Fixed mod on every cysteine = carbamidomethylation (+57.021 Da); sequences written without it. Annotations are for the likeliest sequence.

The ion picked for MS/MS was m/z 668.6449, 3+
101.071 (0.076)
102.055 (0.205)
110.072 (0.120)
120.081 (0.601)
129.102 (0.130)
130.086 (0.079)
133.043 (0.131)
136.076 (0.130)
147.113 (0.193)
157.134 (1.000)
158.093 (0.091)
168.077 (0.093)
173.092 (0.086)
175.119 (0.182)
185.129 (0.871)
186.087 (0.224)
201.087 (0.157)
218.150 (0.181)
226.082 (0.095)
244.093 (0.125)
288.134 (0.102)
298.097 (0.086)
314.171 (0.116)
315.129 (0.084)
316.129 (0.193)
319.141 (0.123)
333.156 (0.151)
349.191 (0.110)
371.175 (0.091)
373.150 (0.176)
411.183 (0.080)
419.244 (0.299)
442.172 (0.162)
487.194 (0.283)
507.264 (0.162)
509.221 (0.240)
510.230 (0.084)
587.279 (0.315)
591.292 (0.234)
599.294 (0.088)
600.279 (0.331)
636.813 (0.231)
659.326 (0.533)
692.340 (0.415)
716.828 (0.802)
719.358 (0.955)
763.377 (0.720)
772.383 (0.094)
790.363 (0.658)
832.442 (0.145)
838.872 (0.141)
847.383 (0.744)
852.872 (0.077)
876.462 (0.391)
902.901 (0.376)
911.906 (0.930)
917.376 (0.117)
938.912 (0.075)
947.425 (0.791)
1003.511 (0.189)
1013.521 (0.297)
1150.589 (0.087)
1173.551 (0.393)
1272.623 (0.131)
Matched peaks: imm(E) 102.06, y(1)-H2O 129.10, y(1)-NH3 130.09, imm(Y) 136.08, y(1) 147.11, y(12) 2+ 716.83, b(7) 772.38
Rank 1: KNISEAELEEYTSTMMK
Probability correct: 0.60
Next best: something else (0.40)
Precursor neutral mass: 2002.913 Da

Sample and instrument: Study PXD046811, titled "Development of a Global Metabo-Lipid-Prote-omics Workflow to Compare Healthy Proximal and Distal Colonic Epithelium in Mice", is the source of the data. Sample origin: Mus musculus. Sample conditions: genotype: wild type; health: healthy. The proteins underwent trypsin digestion. MS2 spectra: HCD, acquired on Q Exactive HF-X.